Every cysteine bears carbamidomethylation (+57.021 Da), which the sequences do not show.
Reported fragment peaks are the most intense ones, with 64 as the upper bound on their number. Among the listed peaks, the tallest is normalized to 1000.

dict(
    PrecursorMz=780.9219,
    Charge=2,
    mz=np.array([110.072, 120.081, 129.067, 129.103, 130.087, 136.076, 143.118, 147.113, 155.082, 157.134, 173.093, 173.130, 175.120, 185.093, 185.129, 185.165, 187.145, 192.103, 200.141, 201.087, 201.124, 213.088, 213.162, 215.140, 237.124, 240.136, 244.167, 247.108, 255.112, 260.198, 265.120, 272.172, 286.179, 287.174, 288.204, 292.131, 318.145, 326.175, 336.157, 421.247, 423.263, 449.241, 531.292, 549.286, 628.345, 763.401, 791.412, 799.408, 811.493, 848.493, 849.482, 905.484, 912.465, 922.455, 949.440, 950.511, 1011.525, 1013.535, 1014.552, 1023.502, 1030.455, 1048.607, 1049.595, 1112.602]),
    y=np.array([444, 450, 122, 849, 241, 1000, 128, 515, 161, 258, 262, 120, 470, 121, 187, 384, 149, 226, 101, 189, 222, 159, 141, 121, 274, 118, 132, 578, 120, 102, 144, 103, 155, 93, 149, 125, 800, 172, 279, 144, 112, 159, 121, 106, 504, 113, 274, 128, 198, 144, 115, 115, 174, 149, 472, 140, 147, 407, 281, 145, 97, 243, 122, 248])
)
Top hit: YTALVTLM[Oxidation]TQYIK
ID confidence: secure
PTMs: oxidation on M8 | Formula: C72H117N15O21S | Theoretical neutral mass: 1559.8269 Da | Precursor mass error: +1.5 ppm | Matched intensity: 43% | Bond coverage: 8 of 12 | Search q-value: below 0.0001 | Order not shown by the fragments: Y1-T2, T6-L7, M8-Q10
Assigned peaks: 129.103: y1-H2O; 130.087: y1-NH3; 136.076: imm(Y); 147.113: y1; 237.124: a2; 247.108: b2-H2O; 260.198: y2; 265.120: b2; 286.179: int TAL; 318.145: b3-H2O; 336.157: b3; 421.247: a4; 423.263: y3; 449.241: b4; 799.408: y6; 848.493: y7-CH4SO; 1013.535: y8; 1048.607: y9-CH4SO; 1112.602: y9

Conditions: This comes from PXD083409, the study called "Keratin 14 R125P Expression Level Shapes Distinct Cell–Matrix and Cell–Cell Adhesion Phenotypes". Origin (species): Homo sapiens. The sample: material: integrin adhesion complexes from keratinocytes; time: 72 h culture; extract: DTBP-crosslinked integrin adhesion complex isolation, in-gel trypsin digestion. Digestion protease: trypsin. The spectra were recorded on Q Exactive HF.